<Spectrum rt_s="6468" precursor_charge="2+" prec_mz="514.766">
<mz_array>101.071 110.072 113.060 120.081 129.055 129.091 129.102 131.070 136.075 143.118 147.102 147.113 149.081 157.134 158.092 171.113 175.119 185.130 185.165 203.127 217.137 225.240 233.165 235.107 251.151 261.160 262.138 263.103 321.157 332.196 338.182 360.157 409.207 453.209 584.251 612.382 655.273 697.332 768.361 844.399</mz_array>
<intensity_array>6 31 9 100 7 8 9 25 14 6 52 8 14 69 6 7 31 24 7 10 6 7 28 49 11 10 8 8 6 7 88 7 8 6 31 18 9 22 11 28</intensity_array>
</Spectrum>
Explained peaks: Imm-F 120.081, Imm-Y 136.075, a2 157.134, y1-NH3 158.092, y1 175.119, b2 185.130, internal LF-CO 233.165, internal LF 261.160, y2-NH3 321.157, b3 332.196, y2 338.182, internal IMD 360.157, y3 453.209, y4 584.251, y5 697.332, y6 844.399
Putative peptide: ALFIMDYR, firm, 99%
Intensity explained: 59%
Bonds covered: 6 of 7
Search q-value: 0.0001
Species: Chlamydomonas reinhardtii
Precursor neutral mass: 1027.517 Da
Order not fixed by the main ion series: A1-L2

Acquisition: The biological source of the sample is Chlamydomonas reinhardtii. Cilia isolated by pH shock deciliation and sucrose gradient; RIPA lysis, acetone precipitation, reduction/alkylation, trypsin digestion in SDC; nano-LC C18 (EASY-nLC1200) on Q Exactive HF-X, DDA top 20 HCD; label-free quantification. The sample: strain: 21gr (CC-1690, mt+); genotype: wild type; material: cilia. Proteins were subjected to digestion with trypsin. The data were collected using HCD fragmentation.